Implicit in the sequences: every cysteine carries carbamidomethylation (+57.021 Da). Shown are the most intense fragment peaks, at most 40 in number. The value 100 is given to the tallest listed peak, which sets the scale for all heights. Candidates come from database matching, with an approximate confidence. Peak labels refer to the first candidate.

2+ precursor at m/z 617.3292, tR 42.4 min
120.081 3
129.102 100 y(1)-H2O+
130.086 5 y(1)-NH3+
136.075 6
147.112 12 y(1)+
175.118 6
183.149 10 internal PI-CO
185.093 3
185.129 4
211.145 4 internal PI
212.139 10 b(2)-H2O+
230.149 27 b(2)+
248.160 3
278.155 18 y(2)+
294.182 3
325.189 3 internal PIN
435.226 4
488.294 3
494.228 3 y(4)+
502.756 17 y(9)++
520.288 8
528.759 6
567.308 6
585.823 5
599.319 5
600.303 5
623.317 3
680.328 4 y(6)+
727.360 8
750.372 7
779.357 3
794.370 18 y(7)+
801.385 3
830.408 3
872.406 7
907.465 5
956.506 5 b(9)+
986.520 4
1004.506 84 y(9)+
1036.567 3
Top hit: TKPINSVTDMK - confident
Theoretical neutral mass: 1232.6435 Da | Bond coverage: 6 of 10 | Precursor neutral mass: 1232.644 Da | Order taken from the database: T1-K2, P3-I4, S6-V7, T8-D9

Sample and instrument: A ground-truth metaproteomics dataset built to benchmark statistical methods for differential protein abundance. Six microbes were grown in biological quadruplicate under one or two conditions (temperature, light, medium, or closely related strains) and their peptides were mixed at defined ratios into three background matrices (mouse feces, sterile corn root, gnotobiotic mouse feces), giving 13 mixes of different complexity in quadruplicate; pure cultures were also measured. The proteins underwent trypsin digestion. The instrument was Orbitrap Exploris 480, and the fragmentation method was HCD.